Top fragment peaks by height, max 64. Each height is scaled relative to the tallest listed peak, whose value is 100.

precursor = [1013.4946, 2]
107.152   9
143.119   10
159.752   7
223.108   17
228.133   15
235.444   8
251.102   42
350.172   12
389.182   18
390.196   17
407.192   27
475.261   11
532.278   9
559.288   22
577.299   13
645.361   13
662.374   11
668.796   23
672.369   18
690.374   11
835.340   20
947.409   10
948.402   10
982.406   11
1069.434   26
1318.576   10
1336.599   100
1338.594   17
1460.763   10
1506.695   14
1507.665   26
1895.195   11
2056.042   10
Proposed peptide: SYVGIGLPGLSFGSEGDGEGK (prob. 0.99)
Modifications: none; Chemical formula: C89H136N22O32; Theoretical neutral mass: 2024.9691 Da; Share of listed intensity explained: 71%; Bond coverage: 10 of 20; Observed mass: 2024.975 Da; Order taken from the database: S1-Y2, P8-L10, G13-D17, G18-K21
Peak labels:
223.108 → a2
228.133 → internal-GIG
251.102 → b2
350.172 → b3
389.182 → b4-H2O
390.196 → y4
407.192 → b4
559.288 → b6-H2O
577.299 → b6
668.796 → y14(2+)
672.369 → b7-H2O
690.374 → b7
835.340 → y9
982.406 → y10
1069.434 → y11
1318.576 → y14-H2O
1336.599 → y14
1506.695 → y16

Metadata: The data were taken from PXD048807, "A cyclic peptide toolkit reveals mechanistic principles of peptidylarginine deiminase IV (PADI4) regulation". The sample is from Mus musculus. Experimental condition: strain: E14 mouse embryonic stem cells; material: cell lysate; genotype: stable expression of human PADI4; extract: cyclic peptide pull-down. The sample was digested using trypsin. Measured on Q Exactive (HCD).